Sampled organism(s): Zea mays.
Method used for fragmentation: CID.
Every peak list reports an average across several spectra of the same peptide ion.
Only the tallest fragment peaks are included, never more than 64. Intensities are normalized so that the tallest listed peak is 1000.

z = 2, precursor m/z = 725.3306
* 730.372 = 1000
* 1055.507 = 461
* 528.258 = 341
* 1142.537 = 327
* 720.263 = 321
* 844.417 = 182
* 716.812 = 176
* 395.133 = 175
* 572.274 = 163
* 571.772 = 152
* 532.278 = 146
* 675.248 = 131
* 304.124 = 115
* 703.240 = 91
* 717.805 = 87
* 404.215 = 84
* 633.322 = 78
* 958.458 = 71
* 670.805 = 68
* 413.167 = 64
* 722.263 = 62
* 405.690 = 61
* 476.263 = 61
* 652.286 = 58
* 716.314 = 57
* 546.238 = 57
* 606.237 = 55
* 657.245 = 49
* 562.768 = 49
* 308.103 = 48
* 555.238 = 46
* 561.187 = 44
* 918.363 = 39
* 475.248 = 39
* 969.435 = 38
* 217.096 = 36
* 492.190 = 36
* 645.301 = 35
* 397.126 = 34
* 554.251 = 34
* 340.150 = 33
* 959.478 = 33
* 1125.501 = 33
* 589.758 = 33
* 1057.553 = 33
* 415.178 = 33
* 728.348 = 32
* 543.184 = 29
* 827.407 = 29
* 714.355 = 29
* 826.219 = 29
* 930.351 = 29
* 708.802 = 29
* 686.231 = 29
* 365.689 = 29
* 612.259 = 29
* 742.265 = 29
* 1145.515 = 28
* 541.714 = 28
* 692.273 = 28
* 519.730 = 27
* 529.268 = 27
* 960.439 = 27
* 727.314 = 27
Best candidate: FC[Carbamidomethyl]SPNNPTGAAASR - near certain
Calculated mass: 1448.6467 Da
Matched intensity: 72%
Matched peaks: b2 (308.103), y8(2+) (365.689), b3 (395.133), y4 (404.215), int SPNN (413.167), y5 (475.248), b4 (492.190), y11(2+) (528.258), y6 (532.278), y12-H2O(2+) (562.768), y12(2+) (571.772), y12(2+) isotope (572.274), y7 (633.322), a6 (692.273), b6-NH3 (703.240), precursor-H2O(2+) (716.314), precursor-NH3(2+) (716.812), b6 (720.263), y8 (730.372), y9 (844.417), b8 (918.363), y10 (958.458), y10 isotope (959.478), y11 (1055.507), y12-NH3 (1125.501), y12 (1142.537)